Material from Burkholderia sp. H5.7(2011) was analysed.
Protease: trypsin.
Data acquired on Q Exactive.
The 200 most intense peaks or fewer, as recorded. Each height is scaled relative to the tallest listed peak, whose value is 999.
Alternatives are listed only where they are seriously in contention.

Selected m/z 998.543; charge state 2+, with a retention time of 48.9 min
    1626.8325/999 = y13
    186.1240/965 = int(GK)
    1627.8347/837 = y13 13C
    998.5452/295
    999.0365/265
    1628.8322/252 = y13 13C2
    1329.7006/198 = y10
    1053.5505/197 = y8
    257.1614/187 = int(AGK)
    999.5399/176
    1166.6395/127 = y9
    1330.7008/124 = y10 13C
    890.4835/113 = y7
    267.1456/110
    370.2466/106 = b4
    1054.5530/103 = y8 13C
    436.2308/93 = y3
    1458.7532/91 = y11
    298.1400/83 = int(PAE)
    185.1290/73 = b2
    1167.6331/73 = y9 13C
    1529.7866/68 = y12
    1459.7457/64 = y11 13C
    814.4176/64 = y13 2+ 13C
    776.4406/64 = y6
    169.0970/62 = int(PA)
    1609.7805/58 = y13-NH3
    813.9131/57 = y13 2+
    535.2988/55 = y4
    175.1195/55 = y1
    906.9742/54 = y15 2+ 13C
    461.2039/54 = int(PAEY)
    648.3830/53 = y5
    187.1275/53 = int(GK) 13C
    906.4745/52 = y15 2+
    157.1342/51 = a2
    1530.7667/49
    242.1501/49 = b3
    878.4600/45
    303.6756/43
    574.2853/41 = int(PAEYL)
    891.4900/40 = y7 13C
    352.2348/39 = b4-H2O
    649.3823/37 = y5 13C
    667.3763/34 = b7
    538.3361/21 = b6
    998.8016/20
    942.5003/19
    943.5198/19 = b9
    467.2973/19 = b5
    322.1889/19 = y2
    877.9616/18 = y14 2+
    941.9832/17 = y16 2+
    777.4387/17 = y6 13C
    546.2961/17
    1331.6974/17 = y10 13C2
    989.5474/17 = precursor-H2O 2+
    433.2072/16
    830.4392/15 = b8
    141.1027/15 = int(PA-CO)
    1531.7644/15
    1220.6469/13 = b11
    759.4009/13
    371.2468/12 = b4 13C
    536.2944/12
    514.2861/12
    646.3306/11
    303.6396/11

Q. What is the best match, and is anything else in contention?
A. LAGKPAEYLYNQLVNFR
Confidence: very high

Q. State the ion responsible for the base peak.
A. The signal at m/z 1626.8325 is annotated y13: the last 13 residues (PAEYLYNQLVNFR), charge 1+.